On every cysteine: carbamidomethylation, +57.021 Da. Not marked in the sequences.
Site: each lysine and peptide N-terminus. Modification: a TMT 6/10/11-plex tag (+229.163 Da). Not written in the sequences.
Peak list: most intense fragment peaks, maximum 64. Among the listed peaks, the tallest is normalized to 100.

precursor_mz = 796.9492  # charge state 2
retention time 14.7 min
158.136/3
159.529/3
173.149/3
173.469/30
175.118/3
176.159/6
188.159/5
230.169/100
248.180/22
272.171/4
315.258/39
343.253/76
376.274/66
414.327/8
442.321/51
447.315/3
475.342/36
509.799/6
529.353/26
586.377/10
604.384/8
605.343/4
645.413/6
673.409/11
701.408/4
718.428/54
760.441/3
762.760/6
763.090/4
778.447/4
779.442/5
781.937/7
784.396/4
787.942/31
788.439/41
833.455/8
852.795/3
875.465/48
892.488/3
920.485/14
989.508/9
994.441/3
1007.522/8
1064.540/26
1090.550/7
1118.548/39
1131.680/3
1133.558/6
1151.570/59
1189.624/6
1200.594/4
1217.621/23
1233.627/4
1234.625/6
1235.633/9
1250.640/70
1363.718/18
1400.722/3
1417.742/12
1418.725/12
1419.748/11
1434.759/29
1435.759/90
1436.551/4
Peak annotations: intact tag = 230.169, a1 = 315.258, b1 = 343.253, y1 = 376.274, a2 = 414.327, b2 = 442.321, y2 = 475.342, b3 = 529.353, b4 = 586.377, y3 = 604.384, a5 = 645.413, b5 = 673.409, y4-NH3 = 701.408, y4 = 718.428, b6 = 760.441, precursor-H2O(2+) = 787.942, precursor-NH3(2+) = 788.439, y5 = 833.455, b7 = 875.465, y6 = 920.485, b8 = 989.508, y7 = 1007.522, y8 = 1064.540, a9 = 1090.550, b9 = 1118.548, y9-H2O = 1133.558, y9 = 1151.570, a10 = 1189.624, b10-NH3 = 1200.594, b10 = 1217.621, y10 = 1250.640
Rank 1: IVSGSSDNEVK 99%
Modifications: only the fixed ones
Molecular formula: C62[13C]8H119N15[15N]2O24
Precursor mass error: +1.0 ppm
Intensity explained: 73%
Cleavages seen: 10 of 10
From protein: F-box domain-containing protein (CTHT_0019790, G0S361)
Position in protein: 553-563
Protein's organism: Chaetomium thermophilum

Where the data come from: Sampled organism(s): Thermochaetoides thermophila. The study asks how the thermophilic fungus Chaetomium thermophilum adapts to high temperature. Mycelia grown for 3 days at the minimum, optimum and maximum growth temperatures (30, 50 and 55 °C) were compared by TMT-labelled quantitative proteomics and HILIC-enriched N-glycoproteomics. Sample conditions: strain: CGMCC 3.17990; material: mycelium; medium: CCM medium; time: 3 days growth; temperature: 30, 50 and 55 °C mixed in one TMT set; fraction: 11. The protease used was trypsin. Instrument: Q Exactive Plus, HCD.